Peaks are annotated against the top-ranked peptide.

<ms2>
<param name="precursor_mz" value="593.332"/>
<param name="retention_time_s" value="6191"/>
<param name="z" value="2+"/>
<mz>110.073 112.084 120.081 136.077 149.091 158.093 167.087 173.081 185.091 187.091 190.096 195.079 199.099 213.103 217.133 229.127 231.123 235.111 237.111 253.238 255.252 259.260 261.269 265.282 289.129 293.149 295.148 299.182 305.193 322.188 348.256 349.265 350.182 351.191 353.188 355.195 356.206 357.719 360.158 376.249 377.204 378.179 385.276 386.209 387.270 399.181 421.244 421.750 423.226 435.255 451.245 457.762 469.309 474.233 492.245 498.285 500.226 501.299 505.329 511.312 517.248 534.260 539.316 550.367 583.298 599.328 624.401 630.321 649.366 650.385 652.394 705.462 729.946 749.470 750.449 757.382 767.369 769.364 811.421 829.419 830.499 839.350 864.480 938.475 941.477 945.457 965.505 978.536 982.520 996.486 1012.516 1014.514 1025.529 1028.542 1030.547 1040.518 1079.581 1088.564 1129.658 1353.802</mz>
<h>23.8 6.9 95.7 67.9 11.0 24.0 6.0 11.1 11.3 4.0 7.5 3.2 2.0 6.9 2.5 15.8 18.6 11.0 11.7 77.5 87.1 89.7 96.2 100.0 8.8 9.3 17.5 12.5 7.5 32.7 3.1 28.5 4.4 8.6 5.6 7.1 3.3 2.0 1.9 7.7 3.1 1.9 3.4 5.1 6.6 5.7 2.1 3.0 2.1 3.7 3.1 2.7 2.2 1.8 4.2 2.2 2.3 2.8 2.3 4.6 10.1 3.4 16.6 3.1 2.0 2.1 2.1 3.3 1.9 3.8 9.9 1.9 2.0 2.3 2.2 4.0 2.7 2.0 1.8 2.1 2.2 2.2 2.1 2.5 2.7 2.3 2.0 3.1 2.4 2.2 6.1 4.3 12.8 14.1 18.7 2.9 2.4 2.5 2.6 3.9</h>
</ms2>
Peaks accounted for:
  322.19 y2 +FR
  534.26 y4 +PD
  376.25 b1 +[TMTpro]-A
  539.32 b2 +Y
  652.39 b3 +L
  864.48 b5 +PD
  158.09 y1-NH3
  517.25 y4-NH3
  630.32 y5-NH3
  348.26 a1
  511.31 a2
  624.40 a3
  120.08 Imm-F
  136.08 Imm-Y
Ranked matches: {"[TMTpro]-AYLPDFR": "moderate"}
Precursor neutral mass: 1184.649 Da

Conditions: The sample comes from Cricetulus griseus. Proteins were digested with trypsin. MS/MS acquired on timsTOF Pro.